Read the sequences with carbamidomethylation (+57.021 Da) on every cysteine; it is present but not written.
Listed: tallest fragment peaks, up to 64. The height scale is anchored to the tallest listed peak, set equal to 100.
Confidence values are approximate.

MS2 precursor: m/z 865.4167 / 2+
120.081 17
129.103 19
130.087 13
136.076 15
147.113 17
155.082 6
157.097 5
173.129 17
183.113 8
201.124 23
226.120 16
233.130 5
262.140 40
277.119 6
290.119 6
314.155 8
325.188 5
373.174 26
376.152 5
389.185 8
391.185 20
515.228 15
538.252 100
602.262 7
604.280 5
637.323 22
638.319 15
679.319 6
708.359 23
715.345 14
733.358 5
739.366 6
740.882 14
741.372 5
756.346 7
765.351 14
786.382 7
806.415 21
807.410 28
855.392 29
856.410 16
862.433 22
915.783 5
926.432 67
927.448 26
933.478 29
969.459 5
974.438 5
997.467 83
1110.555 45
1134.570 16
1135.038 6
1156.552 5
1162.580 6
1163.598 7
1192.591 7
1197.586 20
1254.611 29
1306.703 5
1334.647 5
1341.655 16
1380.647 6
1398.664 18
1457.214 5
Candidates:
1. VTMGSGSLAAM[+15.9949]AVFEDK	very strong
Modifications: oxidation on M11 | Chemical formula: C73H120N18O26S2 | Theoretical neutral mass: 1728.8063 Da | Mass error: +7.3 ppm | Matched intensity: 77% | Protein match: Proteasome subunit beta type-7 (PSMB7, Q99436) | Location: 168-184 | Species: Homo sapiens | Measured neutral mass: 1728.819 Da | Order not shown by the fragments: V1-T2
Peaks accounted for:
120.081,imm(F)
129.103,y1-H2O
130.087,y1-NH3
147.113,y1
173.129,a2
183.113,b2-H2O
201.124,b2
262.140,y2
277.119,internal FE
290.119,internal TMG
314.155,b3-H2O
373.174,y3-H2O
389.185,b4
391.185,y3
515.228,b6-H2O
538.252,y4
602.262,b7-H2O
637.323,y5
708.359,y6
715.345,b8-H2O
733.358,b8
756.346,y15-H2O 2+
765.351,y15 2+
786.382,b9-H2O
855.392,y7
856.410,precursor-H2O 2+
862.433,y8-CH4SO
926.432,y8
933.478,y9-CH4SO
997.467,y9
1110.555,y10
1192.591,b13
1197.586,y11
1254.611,y12
1341.655,y13
1380.647,y14-H2O
1398.664,y14

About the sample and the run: Source species: Homo sapiens. Frag. method: HCD.